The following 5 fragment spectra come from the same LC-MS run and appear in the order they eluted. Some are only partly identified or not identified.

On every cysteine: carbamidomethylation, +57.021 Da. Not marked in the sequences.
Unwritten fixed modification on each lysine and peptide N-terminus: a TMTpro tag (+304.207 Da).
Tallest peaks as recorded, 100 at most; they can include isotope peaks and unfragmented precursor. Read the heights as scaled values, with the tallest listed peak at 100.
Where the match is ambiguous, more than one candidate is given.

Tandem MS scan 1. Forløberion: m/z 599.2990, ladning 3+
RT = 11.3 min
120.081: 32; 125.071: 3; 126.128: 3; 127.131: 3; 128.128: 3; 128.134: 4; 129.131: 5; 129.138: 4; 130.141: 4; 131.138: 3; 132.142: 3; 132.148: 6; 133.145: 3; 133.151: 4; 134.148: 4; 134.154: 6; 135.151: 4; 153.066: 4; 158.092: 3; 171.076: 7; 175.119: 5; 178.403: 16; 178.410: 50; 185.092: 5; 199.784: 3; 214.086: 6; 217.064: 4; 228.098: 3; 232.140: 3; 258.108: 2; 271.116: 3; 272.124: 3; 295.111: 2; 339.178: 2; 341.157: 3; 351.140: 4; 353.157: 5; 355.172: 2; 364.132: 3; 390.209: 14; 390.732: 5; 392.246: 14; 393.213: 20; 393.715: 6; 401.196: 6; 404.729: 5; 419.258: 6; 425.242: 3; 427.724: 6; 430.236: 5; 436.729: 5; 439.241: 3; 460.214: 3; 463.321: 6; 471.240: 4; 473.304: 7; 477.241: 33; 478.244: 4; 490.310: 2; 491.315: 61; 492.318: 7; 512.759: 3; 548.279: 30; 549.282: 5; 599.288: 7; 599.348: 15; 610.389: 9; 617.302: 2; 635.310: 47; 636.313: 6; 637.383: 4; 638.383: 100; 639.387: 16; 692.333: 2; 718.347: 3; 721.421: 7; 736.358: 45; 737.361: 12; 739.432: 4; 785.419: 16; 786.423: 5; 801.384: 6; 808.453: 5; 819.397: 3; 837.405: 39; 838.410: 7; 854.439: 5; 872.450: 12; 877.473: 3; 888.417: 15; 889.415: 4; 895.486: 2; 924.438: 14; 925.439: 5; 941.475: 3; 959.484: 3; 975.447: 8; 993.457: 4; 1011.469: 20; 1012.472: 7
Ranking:
  SVFM(+15.99)SSTTSASGTGR - firm
Fragment annotation: imm. F = 120.081, reporter = 126.128, reporter = 127.131, reporter = 128.128, reporter = 128.134, reporter = 129.131, reporter = 129.138, reporter = 130.141, reporter = 131.138, reporter = 132.142, reporter = 132.148, reporter = 133.145, reporter = 133.151, reporter = 134.148, reporter = 134.154, reporter = 135.151, y1-NH3 = 158.092, y1 = 175.119, y2 = 232.140, FM(+15.99) internal = 295.111, y4 = 390.209, b1 = 392.246, y5-NH3 = 460.214, a2 = 463.321, b2-H2O = 473.304, y5 = 477.241, y5 13C = 478.244, b2 = 491.315, b2 13C = 492.318, y6 = 548.279, y6 13C = 549.282, a3 = 610.389, y7-H2O = 617.302, y7 = 635.310, y7 13C = 636.313, b3 = 638.383, b3 13C = 639.387, y8-H2O = 718.347, b4-CH4SO = 721.421, y8 = 736.358, y8 13C = 737.361, b4 = 785.419, b4 13C = 786.423, b5-CH4SO = 808.453, y9-H2O = 819.397, y9 = 837.405, y9 13C = 838.410, b5-H2O = 854.439, b5 = 872.450, b6-CH4SO = 895.486, y10 = 924.438, y10 13C = 925.439, b6-H2O = 941.475, b6 = 959.484, y11-H2O = 993.457, y11 = 1011.469, y11 13C = 1012.472

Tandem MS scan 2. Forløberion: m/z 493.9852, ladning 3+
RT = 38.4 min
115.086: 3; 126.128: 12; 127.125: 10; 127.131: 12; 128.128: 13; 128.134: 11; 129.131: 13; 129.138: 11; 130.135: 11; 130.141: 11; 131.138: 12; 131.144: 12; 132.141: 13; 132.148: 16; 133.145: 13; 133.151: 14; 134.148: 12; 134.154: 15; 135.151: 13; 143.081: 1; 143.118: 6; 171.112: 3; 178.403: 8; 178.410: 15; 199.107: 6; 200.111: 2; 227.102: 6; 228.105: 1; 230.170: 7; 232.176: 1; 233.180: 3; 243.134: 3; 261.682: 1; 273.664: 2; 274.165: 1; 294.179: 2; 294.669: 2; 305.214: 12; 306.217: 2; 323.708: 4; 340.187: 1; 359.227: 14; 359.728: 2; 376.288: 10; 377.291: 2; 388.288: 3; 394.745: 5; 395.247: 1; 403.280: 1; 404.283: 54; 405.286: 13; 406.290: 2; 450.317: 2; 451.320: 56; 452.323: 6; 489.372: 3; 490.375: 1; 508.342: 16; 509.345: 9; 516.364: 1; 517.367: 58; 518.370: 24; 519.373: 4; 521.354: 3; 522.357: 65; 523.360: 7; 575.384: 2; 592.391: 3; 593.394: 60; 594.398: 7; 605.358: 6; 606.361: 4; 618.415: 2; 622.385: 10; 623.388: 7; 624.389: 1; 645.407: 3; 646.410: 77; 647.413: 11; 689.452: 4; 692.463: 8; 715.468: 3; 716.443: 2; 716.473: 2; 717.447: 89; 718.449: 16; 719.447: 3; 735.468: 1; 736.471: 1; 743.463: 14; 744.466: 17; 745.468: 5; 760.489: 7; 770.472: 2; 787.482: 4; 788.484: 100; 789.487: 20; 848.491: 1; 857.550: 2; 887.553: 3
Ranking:
  VLEAAVAAK - firm
Fragment annotation: AA-CO internal = 115.086, reporter = 126.128, reporter = 127.125, reporter = 127.131, reporter = 128.128, reporter = 128.134, reporter = 129.131, reporter = 129.138, reporter = 130.135, reporter = 130.141, reporter = 131.138, reporter = 131.144, reporter = 132.141, reporter = 132.148, reporter = 133.145, reporter = 133.151, reporter = 134.148, reporter = 134.154, reporter = 135.151, AA internal = 143.081, AV-CO internal = 143.118, AV internal = 171.112, LE internal = 243.134, y2^2 = 261.682, tag ion = 305.214, tag ion 13C = 306.217, a1 = 376.288, a1 13C = 377.291, b1 = 404.283, b1 13C = 405.286, b1 13C2 = 406.290, y1 = 451.320, y1 13C = 452.323, a2 = 489.372, a2 13C = 490.375, b2 = 517.367, b2 13C = 518.370, b2 13C2 = 519.373, y2 = 522.357, y2 13C = 523.360, y3-H2O = 575.384, y3 = 593.394, y3 13C = 594.398, a3 = 618.415, b3 = 646.410, b3 13C = 647.413, a4 = 689.452, y4 = 692.463, b4 = 717.447, b4 13C = 718.449, b4 13C2 = 719.447, a5 = 760.489, b5-H2O = 770.472, b5 = 788.484, b5 13C = 789.487, b6 = 887.553

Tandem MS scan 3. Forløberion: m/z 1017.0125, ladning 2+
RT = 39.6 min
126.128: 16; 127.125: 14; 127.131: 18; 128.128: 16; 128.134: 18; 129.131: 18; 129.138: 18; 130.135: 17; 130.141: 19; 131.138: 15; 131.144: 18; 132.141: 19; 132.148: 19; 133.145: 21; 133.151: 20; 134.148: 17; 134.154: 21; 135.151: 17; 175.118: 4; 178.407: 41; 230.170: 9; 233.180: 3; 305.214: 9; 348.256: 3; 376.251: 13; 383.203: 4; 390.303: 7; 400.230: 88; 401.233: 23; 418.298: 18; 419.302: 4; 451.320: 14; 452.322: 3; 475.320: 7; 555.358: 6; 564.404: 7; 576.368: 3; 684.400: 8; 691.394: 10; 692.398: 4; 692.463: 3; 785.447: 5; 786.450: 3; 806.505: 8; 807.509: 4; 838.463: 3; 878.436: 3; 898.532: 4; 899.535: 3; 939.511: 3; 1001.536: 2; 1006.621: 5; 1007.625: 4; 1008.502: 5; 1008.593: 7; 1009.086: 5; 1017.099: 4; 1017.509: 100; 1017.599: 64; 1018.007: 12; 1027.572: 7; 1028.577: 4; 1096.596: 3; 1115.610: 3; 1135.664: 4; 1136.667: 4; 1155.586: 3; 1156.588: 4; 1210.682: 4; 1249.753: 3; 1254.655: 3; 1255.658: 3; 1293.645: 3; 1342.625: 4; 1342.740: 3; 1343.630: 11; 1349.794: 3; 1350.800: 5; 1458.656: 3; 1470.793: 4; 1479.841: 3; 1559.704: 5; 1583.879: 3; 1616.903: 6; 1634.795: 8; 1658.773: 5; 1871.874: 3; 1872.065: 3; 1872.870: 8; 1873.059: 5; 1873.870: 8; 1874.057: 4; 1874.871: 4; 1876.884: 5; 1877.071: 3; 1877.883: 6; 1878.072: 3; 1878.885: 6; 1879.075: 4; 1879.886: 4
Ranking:
  AVTDFTSEVTYDPAGR - firm
Fragment annotation: reporter = 126.128, reporter = 127.125, reporter = 127.131, reporter = 128.128, reporter = 128.134, reporter = 129.131, reporter = 129.138, reporter = 130.135, reporter = 130.141, reporter = 131.138, reporter = 131.144, reporter = 132.141, reporter = 132.148, reporter = 133.145, reporter = 133.151, reporter = 134.148, reporter = 134.154, reporter = 135.151, y1 = 175.118, tag ion = 305.214, a1 = 348.256, b1 = 376.251, y4-NH3 = 383.203, y4 = 400.230, y4 13C = 401.233, b2 = 475.320, b3 = 576.368, b4 = 691.394, b4 13C = 692.398, b5 = 838.463, y8 = 878.436, b6 = 939.511, p-NH3^2 = 1008.502, b8 = 1155.586, b8 13C = 1156.588, b9 = 1254.655, b9 13C = 1255.658, y12 = 1342.625

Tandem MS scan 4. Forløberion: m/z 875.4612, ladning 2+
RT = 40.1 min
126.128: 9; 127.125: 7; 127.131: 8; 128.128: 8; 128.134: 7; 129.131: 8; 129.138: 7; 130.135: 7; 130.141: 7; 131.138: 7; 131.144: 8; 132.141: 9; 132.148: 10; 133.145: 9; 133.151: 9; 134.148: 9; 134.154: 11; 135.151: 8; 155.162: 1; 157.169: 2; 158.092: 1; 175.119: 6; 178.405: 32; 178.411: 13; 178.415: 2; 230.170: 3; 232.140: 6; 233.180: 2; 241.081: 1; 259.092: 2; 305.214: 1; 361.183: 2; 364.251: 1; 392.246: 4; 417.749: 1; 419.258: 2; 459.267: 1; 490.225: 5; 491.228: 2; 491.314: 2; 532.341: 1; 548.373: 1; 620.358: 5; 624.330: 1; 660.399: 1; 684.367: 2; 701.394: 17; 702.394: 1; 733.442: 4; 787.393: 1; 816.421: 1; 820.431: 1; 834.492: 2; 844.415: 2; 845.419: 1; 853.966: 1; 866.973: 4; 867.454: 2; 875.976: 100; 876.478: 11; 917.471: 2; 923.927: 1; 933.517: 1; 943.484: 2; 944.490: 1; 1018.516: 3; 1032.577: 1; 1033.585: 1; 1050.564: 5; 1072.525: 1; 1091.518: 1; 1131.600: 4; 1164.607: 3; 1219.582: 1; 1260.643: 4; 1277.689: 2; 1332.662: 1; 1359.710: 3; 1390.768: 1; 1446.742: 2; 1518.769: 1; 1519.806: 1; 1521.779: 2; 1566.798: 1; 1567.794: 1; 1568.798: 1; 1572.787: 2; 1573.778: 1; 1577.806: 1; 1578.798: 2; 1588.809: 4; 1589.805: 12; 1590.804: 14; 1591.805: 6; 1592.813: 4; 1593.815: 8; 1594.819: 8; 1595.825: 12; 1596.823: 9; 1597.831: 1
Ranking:
  NLQCLVIDEADR - good
Fragment annotation: reporter = 126.128, reporter = 127.125, reporter = 127.131, reporter = 128.128, reporter = 128.134, reporter = 129.131, reporter = 129.138, reporter = 130.135, reporter = 130.141, reporter = 131.138, reporter = 131.144, reporter = 132.141, reporter = 132.148, reporter = 133.145, reporter = 133.151, reporter = 134.148, reporter = 134.154, reporter = 135.151, y1-NH3 = 158.092, y1 = 175.119, tag ion = 305.214, y3 = 361.183, b1 = 419.258, y4 = 490.225, y4 13C = 491.228, b2 = 532.341, b3 = 660.399, b4 = 820.431, b5 = 933.517, b6 = 1032.577

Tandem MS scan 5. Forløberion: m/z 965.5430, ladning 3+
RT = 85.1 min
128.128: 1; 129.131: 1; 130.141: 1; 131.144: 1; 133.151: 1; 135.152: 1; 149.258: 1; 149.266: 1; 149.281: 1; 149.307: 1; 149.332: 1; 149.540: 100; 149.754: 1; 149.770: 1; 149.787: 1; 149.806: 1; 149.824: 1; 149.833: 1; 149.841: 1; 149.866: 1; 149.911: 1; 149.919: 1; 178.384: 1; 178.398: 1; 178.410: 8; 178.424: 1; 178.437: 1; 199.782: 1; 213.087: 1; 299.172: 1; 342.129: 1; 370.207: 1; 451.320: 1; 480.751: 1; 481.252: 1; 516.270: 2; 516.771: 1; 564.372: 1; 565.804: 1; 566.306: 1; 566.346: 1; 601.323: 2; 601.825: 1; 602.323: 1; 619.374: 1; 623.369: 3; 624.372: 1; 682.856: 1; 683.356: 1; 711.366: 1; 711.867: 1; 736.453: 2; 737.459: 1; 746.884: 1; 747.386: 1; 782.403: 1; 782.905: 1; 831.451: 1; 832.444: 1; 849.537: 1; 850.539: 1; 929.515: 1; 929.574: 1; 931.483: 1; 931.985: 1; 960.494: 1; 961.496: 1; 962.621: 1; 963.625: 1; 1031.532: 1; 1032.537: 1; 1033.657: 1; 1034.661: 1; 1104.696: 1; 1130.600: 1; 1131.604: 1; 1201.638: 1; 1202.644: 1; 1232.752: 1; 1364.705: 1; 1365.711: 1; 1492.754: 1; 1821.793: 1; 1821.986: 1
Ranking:
  SINPDEAVAYGAAVQAAILIGDK - tentative
Fragment annotation: reporter = 128.128, reporter = 129.131, reporter = 130.141, reporter = 131.144, reporter = 133.151, reporter = 135.152, y1 = 451.320, y2 = 566.346, b3 = 619.374, y3 = 623.369, y3 13C = 624.372, y4 = 736.453, y4 13C = 737.459, b5 = 831.451, y5 = 849.537, y5 13C = 850.539, b6 = 960.494, b6 13C = 961.496, y6 = 962.621, y6 13C = 963.625, b7 = 1031.532, b7 13C = 1032.537, y7 = 1033.657, y7 13C = 1034.661, y8 = 1104.696, b8 = 1130.600, b8 13C = 1131.604, b9 = 1201.638, b9 13C = 1202.644, y9 = 1232.752, b10 = 1364.705, b10 13C = 1365.711, b12 = 1492.754

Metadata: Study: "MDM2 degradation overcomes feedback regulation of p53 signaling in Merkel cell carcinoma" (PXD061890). Sampled organism(s): Homo sapiens. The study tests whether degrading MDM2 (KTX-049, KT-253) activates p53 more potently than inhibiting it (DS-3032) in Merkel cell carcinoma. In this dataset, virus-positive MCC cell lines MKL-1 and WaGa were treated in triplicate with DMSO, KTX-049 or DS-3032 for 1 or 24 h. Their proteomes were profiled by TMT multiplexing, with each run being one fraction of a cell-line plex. Digest: trypsin. Acquisition: HCD on Orbitrap Fusion Lumos.